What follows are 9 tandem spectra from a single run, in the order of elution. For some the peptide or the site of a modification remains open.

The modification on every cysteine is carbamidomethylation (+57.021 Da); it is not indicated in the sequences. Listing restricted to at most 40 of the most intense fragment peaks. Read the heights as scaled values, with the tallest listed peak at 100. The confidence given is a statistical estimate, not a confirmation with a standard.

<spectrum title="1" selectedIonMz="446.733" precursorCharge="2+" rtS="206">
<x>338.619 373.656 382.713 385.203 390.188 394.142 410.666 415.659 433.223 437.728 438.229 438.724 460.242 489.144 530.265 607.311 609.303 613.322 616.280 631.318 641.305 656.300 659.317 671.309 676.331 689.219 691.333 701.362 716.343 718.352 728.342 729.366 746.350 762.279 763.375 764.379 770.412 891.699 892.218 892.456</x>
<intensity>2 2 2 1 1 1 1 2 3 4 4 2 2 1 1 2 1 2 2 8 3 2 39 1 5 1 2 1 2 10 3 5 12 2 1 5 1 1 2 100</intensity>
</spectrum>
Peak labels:
460.242 y4+
607.311 y5+
433.223 b3+
659.317 b5+
746.350 b6+
641.305 b5-H2O+
728.342 b6-H2O+
631.318 a5+
718.352 a6+
437.728 p-H2O++
892.456 p+
Call: ERFPESK
Conf.: 90%
Mods: none | Protein: GTP binding protein (AM587_10006768, W2KS89)

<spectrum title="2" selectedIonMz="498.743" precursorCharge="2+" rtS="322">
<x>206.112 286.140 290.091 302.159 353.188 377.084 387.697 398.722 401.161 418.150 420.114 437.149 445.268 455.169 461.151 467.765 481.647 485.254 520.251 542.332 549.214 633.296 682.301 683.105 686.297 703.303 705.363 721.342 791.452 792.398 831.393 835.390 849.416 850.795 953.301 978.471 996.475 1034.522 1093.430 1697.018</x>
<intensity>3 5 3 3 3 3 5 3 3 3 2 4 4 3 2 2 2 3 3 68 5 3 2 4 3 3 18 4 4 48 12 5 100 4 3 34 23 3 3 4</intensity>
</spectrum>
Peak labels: none
Call: unknown

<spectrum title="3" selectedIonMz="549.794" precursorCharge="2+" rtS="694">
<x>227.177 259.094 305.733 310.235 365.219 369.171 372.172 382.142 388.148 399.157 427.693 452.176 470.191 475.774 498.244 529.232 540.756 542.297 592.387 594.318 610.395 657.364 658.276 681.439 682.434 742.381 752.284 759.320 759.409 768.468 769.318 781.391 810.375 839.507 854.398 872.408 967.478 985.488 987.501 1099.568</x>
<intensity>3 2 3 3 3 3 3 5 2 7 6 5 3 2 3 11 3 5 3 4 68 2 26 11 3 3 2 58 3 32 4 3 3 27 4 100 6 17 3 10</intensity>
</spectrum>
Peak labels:
529.232 y4+
658.276 y5+
759.320 y6+
872.408 y7+
985.488 y8+
227.177 b2+
854.398 y7-H2O+
967.478 y8-H2O+
Call: LLLTECGHR
Conf.: 95%
Mods: only the fixed ones | Protein: Uncharacterized protein (AM587_10017134, W2H2S4)

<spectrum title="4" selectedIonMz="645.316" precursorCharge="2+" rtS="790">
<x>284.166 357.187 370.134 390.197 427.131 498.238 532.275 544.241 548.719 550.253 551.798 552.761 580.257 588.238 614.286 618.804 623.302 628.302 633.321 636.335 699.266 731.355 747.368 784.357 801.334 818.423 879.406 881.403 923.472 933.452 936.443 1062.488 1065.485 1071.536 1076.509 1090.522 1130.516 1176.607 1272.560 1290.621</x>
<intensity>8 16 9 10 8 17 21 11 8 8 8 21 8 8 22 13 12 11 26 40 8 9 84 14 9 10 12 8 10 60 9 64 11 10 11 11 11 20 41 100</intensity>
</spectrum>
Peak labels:
390.197 y4+
532.275 y6+
633.321 y7+
747.368 y8+
933.452 y9+
1062.488 y10+
580.257 y11-NH3++
Call: INEWNTAAGADK
Conf.: 98%
Mods: none

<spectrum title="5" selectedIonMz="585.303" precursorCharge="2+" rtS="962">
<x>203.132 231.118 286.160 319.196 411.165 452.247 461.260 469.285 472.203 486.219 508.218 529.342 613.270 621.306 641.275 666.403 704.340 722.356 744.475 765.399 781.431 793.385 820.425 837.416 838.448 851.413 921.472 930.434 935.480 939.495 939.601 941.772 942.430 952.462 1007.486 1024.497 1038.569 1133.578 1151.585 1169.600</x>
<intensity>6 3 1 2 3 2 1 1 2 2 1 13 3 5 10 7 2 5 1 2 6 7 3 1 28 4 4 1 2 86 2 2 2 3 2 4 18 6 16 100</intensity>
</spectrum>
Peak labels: none
Call: no confident match

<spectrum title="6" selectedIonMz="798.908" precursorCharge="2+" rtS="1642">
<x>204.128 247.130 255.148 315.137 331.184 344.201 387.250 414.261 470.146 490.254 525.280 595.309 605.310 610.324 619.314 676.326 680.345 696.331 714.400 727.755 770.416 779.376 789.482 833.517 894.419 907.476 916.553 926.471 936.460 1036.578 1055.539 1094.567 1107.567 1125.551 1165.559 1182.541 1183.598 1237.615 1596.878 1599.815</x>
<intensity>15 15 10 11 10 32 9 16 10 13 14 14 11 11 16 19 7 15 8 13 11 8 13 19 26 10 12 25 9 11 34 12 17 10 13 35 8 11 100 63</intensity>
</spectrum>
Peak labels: none
Call: unassigned

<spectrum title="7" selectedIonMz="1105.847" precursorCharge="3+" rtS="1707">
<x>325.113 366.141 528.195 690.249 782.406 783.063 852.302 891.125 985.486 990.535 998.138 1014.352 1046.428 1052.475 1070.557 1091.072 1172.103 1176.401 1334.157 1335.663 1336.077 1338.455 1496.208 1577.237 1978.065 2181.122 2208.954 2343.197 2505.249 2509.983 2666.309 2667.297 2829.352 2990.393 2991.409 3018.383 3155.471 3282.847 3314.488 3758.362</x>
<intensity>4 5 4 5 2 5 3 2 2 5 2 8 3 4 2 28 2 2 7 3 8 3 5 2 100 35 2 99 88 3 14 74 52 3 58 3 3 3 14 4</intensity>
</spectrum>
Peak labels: none
Call: none found

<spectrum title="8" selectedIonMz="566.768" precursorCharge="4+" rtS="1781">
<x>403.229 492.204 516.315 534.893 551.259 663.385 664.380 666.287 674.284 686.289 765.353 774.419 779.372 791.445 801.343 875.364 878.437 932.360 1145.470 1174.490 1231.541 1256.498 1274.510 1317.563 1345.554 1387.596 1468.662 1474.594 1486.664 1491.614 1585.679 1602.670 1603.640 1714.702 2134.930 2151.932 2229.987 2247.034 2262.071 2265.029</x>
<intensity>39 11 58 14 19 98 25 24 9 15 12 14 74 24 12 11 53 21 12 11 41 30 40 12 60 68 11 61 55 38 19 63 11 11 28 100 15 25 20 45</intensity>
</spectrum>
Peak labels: none
Call: unassigned

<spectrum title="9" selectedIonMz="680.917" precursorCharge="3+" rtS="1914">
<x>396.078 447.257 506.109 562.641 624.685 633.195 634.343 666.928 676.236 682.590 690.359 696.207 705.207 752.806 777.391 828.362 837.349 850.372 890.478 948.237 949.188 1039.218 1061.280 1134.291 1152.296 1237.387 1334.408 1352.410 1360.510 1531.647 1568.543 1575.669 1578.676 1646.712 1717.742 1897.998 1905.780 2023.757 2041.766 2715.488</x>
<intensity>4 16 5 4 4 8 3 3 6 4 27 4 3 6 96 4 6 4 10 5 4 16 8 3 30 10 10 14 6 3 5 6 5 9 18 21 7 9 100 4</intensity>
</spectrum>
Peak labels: none
Call: none found

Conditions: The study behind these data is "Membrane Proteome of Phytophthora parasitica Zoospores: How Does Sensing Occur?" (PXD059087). Organism of origin: Phytophthora nicotianae. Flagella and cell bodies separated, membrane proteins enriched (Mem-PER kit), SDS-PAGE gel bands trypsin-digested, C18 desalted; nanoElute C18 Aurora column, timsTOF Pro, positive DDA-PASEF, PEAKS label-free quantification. Recorded for this sample: material: zoospore flagella membrane fraction; time: zoospore stage; medium: V8 liquid medium, then 2% water agar for 7 days, zoospores released in water; extract: membrane-enriched (Mem-PER), SDS-PAGE gel band in-gel tryptic digest. Digestion protease: trypsin. MS instrument: timsTOF Pro.